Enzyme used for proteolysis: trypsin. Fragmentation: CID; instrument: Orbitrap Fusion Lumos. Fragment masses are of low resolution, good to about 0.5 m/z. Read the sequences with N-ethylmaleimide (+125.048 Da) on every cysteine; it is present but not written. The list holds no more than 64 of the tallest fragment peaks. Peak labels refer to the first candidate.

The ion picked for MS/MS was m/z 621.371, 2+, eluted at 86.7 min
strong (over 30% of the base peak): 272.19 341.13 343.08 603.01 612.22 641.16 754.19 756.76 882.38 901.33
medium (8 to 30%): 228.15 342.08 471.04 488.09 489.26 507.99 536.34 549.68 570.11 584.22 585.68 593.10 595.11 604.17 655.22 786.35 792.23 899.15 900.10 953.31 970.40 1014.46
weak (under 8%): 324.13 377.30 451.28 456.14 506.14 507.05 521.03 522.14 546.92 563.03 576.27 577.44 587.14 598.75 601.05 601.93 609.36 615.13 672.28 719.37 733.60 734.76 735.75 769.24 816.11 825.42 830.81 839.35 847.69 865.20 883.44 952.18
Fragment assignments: 272.19 -> y2 +PR, 343.08 -> y3 +A, 456.14 -> y4 +L, 570.11 -> y5 +N, 641.16 -> y6 +A, 754.19 -> y7 +I, 901.33 -> y8 +F, 451.28 -> y8²⁺, 1014.46 -> y9 +L, 507.99 -> y9²⁺, 228.15 -> b2 +QV, 341.13 -> b3 +L, 488.09 -> b4 +F, 601.05 -> b5 +I, 672.28 -> b6 +A, 786.35 -> b7 +N, 899.15 -> b8 +L, 970.40 -> b9 +A, 324.13 -> b3-NH3, 471.04 -> b4-NH3, 584.22 -> b5-NH3, 655.22 -> b6-NH3, 769.24 -> b7-NH3, 882.38 -> b8-NH3, 953.31 -> b9-NH3, 612.22 -> precursor-H2O²⁺
Suggested sequence: QVLFIANLAPR
Estimated confidence: firm, 99%
PTMs: none
Calculated mass: 1240.7292 Da
Explained intensity: 61%